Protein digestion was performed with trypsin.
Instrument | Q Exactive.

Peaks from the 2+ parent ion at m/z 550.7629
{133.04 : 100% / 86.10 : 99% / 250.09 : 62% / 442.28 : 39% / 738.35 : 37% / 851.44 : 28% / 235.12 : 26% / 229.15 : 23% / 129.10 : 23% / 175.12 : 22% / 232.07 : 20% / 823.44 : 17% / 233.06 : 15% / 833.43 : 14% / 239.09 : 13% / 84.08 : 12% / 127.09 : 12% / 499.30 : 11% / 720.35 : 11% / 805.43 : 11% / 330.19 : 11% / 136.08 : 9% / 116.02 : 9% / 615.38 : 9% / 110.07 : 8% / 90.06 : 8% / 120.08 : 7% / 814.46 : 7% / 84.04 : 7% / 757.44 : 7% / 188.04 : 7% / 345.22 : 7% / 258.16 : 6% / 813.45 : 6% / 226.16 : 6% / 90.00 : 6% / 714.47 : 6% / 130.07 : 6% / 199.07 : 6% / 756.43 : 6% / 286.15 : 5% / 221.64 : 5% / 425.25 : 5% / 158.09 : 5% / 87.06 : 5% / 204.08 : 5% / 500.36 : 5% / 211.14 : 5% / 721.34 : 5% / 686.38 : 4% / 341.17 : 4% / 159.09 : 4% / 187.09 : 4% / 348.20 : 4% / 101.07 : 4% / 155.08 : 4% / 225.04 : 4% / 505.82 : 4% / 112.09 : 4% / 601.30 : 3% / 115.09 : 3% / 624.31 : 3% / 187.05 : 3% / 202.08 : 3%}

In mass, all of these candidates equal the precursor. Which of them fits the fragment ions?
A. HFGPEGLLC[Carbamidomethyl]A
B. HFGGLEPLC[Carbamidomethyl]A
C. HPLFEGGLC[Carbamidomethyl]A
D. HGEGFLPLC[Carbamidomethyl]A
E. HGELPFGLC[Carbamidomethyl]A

Select C (HPLFEGGLC[Carbamidomethyl]A). Matching b and y ions: 4 for A, 4 for B, 8 for C, 4 for D and 5 for E.

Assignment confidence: confident
Identified fragments: 84.04 is imm. E-18 | 86.10 is imm. L/I | 90.06 is y1 | 110.07 is imm. H | 120.08 is imm. F | 133.04 is imm. C(cam) | 232.07 is y2-18 | 235.12 is b2 | 250.09 is y2 | 330.19 is b3-18 | 341.17 is b6^2+ | 348.20 is b3 | 624.31 is b5 | 720.35 is b7-18 | 738.35 is b7 | 823.44 is a8 | 833.43 is b8-18 | 851.44 is b8